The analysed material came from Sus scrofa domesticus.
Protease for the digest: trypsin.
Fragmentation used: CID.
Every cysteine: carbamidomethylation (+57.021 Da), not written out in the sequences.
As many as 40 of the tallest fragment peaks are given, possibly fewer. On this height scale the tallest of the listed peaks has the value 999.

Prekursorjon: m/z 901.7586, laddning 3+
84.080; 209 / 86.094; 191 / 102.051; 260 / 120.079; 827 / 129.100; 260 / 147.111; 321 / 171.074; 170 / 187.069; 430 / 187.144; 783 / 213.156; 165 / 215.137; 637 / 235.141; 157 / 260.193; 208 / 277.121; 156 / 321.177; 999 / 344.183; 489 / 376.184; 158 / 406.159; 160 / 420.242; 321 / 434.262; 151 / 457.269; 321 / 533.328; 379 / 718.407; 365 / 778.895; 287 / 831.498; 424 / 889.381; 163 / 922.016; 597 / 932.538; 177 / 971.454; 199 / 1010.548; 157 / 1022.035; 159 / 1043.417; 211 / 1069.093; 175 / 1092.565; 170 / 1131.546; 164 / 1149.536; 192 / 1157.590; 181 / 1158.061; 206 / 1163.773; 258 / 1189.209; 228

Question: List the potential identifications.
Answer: {"TIELSDDDFLGEFECTLGQIVSSK": "99%"}

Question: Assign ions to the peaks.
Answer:
147.111	y1
321.177	y3
420.242	y4
533.328	y5
718.407	y7
831.498	y8
932.538	y9
1092.565	y10
215.137	b2
344.183	b3
457.269	b4
889.381	b8
1149.536	b10
187.144	a2
187.069	int(GE)
376.184	int(DFL)
406.159	int(EFE)
84.080	Imm-K-NH3
86.094	Imm-L/I
120.079	Imm-F

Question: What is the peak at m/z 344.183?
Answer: m/z 344.183 is due to b3, that is, the first 3 residues (TIE), charge 1+.